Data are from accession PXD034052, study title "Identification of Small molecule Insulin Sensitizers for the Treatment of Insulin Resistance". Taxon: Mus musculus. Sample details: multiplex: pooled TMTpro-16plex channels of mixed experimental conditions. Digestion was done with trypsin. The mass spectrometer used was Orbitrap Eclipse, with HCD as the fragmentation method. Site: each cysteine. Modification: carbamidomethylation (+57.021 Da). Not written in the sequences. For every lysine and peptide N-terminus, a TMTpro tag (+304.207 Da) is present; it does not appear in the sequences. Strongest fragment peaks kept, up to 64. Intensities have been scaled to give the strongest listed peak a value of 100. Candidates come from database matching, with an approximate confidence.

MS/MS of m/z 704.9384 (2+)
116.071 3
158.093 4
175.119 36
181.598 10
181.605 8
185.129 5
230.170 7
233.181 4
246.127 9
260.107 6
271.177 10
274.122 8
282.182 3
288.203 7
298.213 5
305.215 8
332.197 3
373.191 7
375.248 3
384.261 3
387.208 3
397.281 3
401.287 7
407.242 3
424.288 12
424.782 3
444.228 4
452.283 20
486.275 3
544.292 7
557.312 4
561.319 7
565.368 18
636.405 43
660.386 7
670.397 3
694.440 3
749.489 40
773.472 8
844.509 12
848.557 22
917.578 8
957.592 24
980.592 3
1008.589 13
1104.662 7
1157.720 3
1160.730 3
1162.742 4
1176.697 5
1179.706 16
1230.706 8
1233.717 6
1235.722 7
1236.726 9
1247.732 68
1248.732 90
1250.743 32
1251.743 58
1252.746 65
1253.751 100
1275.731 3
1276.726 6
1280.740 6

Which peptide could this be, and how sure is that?
FLALVCILR
ID confidence: confident

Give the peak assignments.
175.119	y1
288.203	y2
401.287	y3
561.319	y4
660.386	y5
773.472	y6
844.509	y7
957.592	y8
452.283	b1
565.368	b2
636.405	b3
749.489	b4
848.557	b5
1008.589	b6
158.093	y1-NH3
271.177	y2-NH3
384.261	y3-NH3
544.292	y4-NH3
424.288	a1
980.592	a6
298.213	int. LAL
373.191	int. LVC
387.208	int. CIL
397.281	int. LALV
444.228	int. ALVC
486.275	int. LVCI
305.215	cleaved tag